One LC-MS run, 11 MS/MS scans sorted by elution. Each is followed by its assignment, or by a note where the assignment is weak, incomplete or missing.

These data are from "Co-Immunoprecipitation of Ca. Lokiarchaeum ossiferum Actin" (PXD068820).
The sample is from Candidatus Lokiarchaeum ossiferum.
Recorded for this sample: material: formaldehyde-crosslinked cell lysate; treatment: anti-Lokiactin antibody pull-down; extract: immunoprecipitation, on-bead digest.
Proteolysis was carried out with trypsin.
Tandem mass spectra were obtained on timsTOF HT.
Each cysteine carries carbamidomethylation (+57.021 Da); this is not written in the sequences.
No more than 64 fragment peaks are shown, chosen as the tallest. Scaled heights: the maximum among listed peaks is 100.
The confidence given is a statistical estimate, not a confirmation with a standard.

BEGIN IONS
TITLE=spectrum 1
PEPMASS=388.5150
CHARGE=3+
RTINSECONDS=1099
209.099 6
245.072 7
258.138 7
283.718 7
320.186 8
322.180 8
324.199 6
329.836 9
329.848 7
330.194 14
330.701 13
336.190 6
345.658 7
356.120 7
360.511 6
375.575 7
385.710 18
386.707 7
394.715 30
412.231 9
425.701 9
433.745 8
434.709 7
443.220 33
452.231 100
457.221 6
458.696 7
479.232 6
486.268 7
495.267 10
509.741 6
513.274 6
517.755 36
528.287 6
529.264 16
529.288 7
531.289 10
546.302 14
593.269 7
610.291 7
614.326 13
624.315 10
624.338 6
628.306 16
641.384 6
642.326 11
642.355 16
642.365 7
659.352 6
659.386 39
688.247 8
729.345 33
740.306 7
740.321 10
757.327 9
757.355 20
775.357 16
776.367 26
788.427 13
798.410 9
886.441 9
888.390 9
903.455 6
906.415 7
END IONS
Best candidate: EMDELRNEK
Match confidence: high
Source protein: Phosphoserine phosphatase (NEF87_004048, A0ABY6HWM6)
Peak labels: y4 (546.302); y5 (659.386); y5++ (330.194); y6 (788.427); y6++ (394.715); y7 (903.455); y7++ (452.231); y8++ (517.755); b7 (888.390); y4-H2O (528.287); y5-NH3 (642.355); y6-H2O++ (385.710); y7-H2O++ (443.220); b6-NH3 (757.327)

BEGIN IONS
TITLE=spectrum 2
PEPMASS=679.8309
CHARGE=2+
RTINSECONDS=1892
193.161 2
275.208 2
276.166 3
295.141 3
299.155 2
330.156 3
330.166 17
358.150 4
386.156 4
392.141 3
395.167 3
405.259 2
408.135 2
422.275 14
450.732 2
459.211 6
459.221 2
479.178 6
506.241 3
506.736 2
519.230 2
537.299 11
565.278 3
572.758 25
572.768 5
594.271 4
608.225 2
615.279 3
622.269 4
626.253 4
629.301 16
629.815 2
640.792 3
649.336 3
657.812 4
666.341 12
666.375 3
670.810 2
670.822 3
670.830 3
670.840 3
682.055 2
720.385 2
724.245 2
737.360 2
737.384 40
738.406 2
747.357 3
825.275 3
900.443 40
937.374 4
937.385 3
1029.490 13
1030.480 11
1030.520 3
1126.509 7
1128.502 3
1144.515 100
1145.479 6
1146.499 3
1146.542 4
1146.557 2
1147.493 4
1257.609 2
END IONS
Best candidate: TIDEYAEDFKK
Match confidence: high
Source protein: FAD-binding PCMH-type domain-containing protein (NEF87_004856, A0ABY6I174)
Peak labels: y2 (275.208); y3 (422.275); y4 (537.299); y5 (666.341); y6 (737.384); y7 (900.443); y7++ (450.732); y8 (1029.490); y9 (1144.515); y9++ (572.758); y10 (1257.609); y10++ (629.301); b3 (330.166); b4 (459.211); b5 (622.269); b8 (937.374); y8-H2O++ (506.241); y8-NH3++ (506.736); y9-H2O (1126.509); p-H2O++ (670.822); int DEYA (479.178)

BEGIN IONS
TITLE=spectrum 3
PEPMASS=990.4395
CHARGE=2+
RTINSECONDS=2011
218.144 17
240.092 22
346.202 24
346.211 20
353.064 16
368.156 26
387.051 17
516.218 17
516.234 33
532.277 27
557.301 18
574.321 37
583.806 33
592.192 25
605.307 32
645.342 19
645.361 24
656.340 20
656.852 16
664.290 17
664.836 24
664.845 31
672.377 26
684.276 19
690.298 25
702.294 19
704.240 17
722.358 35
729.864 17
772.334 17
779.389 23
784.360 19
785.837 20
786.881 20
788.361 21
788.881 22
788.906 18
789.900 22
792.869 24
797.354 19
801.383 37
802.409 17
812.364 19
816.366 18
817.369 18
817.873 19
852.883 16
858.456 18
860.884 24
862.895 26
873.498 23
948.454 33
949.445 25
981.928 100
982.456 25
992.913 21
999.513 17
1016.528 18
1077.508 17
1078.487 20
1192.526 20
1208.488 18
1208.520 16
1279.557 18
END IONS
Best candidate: MQQQGQAMENMEQIDAK
Match confidence: fairly high
Source protein: Nascent polypeptide-associated complex protein (nac, A0ABY6HSE3)
Peak labels: y5 (574.321); y8 (948.454); y9 (1077.508); y10 (1208.520); y11 (1279.557); y15++ (860.884); b4 (516.218); b7 (772.334); y5-NH3 (557.301); y7-NH3 (817.369); b6-NH3 (684.276); p-NH3++ (981.928)

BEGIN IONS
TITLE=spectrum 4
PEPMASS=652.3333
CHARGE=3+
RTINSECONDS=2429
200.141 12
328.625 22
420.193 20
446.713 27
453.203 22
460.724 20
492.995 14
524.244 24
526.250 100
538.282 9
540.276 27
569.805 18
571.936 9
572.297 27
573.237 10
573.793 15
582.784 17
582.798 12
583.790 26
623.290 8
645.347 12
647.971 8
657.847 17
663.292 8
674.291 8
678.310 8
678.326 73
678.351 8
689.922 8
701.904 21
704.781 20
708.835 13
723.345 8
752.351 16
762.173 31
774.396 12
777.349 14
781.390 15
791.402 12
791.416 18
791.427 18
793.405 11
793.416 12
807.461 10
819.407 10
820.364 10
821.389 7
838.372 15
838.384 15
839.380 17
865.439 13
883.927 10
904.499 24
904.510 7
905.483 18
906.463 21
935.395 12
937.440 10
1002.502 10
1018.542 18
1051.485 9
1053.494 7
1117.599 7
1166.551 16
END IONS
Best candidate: GAQHQTQSVNIISDAVMR
Match confidence: fairly high
Peak labels: y6 (678.326); y7 (791.402); y8 (904.499); y9 (1018.542); y10 (1117.599); y14++ (781.390); b6 (623.290); b8 (838.384); b9 (937.440); b10 (1051.485); b10++ (526.250); b11++ (582.798); y7-NH3 (774.396); y12-H2O++ (657.847); b8-H2O (820.364); b9-NH3++ (460.724); b11-H2O++ (573.793)

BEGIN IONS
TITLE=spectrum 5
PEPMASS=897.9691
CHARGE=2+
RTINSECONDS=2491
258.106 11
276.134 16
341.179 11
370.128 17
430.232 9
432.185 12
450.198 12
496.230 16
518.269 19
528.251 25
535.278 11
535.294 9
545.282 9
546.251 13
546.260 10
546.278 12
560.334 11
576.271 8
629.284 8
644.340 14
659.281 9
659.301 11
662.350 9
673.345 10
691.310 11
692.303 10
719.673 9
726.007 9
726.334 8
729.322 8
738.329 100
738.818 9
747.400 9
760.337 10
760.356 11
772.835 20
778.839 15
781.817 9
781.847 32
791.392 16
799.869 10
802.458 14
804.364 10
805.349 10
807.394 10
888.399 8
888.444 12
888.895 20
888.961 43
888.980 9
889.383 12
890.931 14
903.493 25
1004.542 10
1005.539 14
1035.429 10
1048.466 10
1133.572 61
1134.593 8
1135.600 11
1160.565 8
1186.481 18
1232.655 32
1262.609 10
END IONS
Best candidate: QFSSIVETTNQTLQAK
Match confidence: fairly high
Source protein: Chromosome partition protein Smc (NEF87_002810, A0ABY6HSP0)
Peak labels: y5 (560.334); y8 (903.493); y9 (1004.542); y10 (1133.572); y11 (1232.655); b2 (276.134); b4 (450.198); b6 (662.350); b7 (791.392); b4-H2O (432.185); b5-H2O (545.282); b5-NH3 (546.260); b6-H2O (644.340); p-H2O++ (888.961)

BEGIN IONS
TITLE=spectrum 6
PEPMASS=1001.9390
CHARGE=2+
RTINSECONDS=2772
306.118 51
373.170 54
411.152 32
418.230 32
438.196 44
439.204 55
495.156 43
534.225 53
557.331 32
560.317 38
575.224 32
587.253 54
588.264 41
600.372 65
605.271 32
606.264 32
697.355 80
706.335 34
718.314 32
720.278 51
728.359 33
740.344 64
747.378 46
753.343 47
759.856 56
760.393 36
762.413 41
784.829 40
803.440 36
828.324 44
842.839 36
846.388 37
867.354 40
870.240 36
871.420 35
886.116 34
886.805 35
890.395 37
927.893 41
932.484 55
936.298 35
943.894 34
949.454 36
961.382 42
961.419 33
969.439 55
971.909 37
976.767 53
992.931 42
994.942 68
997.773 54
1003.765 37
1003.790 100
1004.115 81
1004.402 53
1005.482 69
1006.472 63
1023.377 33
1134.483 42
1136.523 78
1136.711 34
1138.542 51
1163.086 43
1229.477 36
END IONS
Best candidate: ETATAMDFMGGDINESVSK
Match confidence: low
Peak labels: y10 (1005.482); y11 (1136.523); b8 (867.354); b6-H2O (587.253); p-H2O++ (992.931)

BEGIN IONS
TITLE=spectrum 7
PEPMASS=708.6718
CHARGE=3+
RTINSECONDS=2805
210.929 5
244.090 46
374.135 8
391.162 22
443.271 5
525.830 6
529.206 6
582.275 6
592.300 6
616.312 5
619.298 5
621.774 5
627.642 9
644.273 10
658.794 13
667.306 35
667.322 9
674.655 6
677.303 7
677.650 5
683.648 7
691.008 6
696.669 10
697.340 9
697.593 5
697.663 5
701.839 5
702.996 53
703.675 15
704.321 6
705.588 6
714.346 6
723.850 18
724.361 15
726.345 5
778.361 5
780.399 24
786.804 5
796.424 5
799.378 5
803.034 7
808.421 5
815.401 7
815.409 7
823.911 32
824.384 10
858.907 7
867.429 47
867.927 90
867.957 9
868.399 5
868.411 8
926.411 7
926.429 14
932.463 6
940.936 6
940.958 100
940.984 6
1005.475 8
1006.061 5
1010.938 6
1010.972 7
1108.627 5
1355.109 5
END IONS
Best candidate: NEFSSLLGNHVSNFDATSGK
Match confidence: fairly high
Source protein: Transcription regulator TrmB N-terminal domain-containing protein (NEF87_001274, A0ABY6HQY6)
Peak labels: y9 (926.429); y13++ (667.306); y14++ (723.850); y15++ (780.399); y16++ (823.911); y17++ (867.429); y18++ (940.958); y18+++ (627.642); y19++ (1005.475); b2 (244.090); b3 (391.162); y13-NH3++ (658.794); y16-NH3++ (815.401); y17-NH3++ (858.907); y18-NH3++ (932.463); b3-NH3 (374.135); p-NH3+++ (702.996); y17++ isotope (867.927)

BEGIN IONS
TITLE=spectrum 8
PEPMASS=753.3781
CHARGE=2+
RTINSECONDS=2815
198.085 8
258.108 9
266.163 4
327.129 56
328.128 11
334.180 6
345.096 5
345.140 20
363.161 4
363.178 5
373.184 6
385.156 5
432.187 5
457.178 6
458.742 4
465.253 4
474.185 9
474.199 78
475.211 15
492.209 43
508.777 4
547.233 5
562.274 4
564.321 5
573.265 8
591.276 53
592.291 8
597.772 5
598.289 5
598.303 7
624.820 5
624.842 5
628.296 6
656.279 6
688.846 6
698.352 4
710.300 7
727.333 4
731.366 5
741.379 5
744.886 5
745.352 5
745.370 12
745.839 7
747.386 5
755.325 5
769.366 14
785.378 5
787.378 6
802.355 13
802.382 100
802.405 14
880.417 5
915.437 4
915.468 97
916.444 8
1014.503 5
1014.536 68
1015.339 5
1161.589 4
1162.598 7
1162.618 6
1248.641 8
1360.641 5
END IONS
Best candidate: (+42.01)-SQSFVIGFDQAHK
Match confidence: high
Source protein: IFT52 GIFT domain-containing protein (NEF87_003477, A0ABY6HUI4)
Peak labels: y5 (598.289); y6 (745.370); y6++ (373.184); y7 (802.382); y8 (915.468); y9 (1014.536); y10 (1161.589); y11 (1248.641); y11++ (624.820); y12++ (688.846); b2 (258.108); b3 (345.140); b4 (492.209); b5 (591.276); y2-H2O (266.163); y4-H2O (465.253); b3-H2O (327.129); b4-H2O (474.199); b5-H2O (573.265)

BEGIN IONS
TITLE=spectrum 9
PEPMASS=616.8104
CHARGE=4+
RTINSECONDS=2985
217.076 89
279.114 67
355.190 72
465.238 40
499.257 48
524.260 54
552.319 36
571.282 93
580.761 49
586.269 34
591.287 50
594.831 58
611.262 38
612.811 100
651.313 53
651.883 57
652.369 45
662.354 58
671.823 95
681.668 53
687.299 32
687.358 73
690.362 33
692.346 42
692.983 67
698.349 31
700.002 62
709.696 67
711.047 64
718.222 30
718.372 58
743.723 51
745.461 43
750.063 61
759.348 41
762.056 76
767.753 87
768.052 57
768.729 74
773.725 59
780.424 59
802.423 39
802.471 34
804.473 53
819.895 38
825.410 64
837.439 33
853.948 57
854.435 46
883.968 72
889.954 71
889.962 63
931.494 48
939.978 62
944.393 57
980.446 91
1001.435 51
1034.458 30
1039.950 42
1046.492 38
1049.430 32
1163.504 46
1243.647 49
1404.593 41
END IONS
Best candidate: YGDLHTAFEEIKEEGKDELLK
Match confidence: fairly high
Source protein: Translation initiation factor 2 subunit alpha (NEF87_001551, A0ABY6HP23)
Peak labels: y7 (802.471); y8 (931.494); y10++ (594.831); y13++ (780.424); y14++ (853.948); y16++ (939.978); b5 (586.269); b6 (687.299); b9 (1034.458); b10 (1163.504); b18++ (1046.492)

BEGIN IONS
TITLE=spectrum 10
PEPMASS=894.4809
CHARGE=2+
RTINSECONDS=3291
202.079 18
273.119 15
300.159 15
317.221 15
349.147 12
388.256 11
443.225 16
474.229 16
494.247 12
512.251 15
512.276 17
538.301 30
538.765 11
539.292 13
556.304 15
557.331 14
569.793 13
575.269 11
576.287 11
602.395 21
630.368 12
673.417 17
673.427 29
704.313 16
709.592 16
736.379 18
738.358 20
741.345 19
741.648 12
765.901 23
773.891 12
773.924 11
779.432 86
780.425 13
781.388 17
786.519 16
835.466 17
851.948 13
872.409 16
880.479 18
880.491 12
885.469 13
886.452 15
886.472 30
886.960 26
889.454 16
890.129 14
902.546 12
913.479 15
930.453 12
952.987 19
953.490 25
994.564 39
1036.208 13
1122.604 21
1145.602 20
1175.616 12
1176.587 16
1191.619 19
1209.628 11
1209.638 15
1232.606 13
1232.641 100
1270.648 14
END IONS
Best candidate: AGINSLSDEDLATIAGLK
Match confidence: high
Source protein: Aldo/keto reductase (NEF87_003129, A0ABY6HWL0)
Peak labels: y3 (317.221); y4 (388.256); y6 (602.395); y7 (673.427); y8 (786.519); y11 (1145.602); y12 (1232.641); y15++ (773.891); b5 (443.225); b6 (556.304); b6-H2O (538.301); b6-NH3 (539.292); b8-NH3 (741.345); p-H2O++ (885.469)

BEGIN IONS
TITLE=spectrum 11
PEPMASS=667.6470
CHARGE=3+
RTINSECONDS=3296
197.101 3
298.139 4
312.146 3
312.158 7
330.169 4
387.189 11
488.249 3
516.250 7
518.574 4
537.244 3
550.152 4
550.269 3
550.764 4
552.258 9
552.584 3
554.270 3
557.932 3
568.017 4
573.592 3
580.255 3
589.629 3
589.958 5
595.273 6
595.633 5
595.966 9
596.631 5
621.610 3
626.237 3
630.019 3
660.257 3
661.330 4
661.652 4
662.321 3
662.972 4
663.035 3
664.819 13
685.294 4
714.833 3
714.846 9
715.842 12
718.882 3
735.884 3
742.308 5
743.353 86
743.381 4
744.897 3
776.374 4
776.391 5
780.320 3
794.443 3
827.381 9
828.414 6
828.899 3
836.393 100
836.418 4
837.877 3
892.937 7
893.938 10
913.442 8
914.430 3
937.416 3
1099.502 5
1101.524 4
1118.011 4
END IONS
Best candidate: DTLWGTDIWHTEEEIR
Match confidence: fairly high
Source protein: Tungsten-containing aldehyde ferredoxin oxidoreductase (NEF87_000184, A0ABY6HK49)
Peak labels: y6 (776.374); y7 (913.442); y8 (1099.502); y8++ (550.269); y11++ (714.846); y12++ (743.353); y13++ (836.393); y13+++ (557.932); y14++ (892.937); b3 (330.169); b4 (516.250); y13-H2O++ (827.381); b3-H2O (312.158); a4 (488.249); p-H2O+++ (661.652); int GTDI (387.189); int DIWH (552.258)